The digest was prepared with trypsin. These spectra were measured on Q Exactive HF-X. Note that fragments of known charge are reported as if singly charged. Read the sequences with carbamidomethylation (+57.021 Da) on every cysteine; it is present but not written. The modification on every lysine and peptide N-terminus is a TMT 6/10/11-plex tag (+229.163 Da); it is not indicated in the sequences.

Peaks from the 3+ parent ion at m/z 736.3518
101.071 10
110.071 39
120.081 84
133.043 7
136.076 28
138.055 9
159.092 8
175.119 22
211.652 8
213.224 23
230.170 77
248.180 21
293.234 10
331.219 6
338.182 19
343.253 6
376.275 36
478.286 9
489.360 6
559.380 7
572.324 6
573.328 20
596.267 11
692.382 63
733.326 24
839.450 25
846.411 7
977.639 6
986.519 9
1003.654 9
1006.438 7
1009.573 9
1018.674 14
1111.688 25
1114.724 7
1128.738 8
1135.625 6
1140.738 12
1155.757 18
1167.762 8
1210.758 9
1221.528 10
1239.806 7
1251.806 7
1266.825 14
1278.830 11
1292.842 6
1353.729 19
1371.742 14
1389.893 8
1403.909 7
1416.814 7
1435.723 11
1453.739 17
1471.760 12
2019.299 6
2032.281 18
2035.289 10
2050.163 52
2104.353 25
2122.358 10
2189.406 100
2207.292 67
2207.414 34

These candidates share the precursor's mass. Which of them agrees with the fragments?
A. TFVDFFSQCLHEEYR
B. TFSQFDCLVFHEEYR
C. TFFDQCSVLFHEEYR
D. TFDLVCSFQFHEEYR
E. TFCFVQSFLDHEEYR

A, i.e. TFVDFFSQCLHEEYR. Ion matches (b and y): 12 for A, 6 for B, 6 for C, 6 for D and 6 for E.

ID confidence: 0.99
Fragment annotation: 101.071 -> Imm-Q, 110.071 -> Imm-H, 120.081 -> Imm-F, 133.043 -> Imm-C(cam), 136.076 -> Imm-Y, 175.119 -> y1, 230.170 -> whole tag, 331.219 -> b1, 338.182 -> y2, 478.286 -> b2, 596.267 -> y4, 692.382 -> b4, 733.326 -> y5, 839.450 -> b5, 846.411 -> y6, 986.519 -> b6, 1006.438 -> y7, 1221.528 -> y9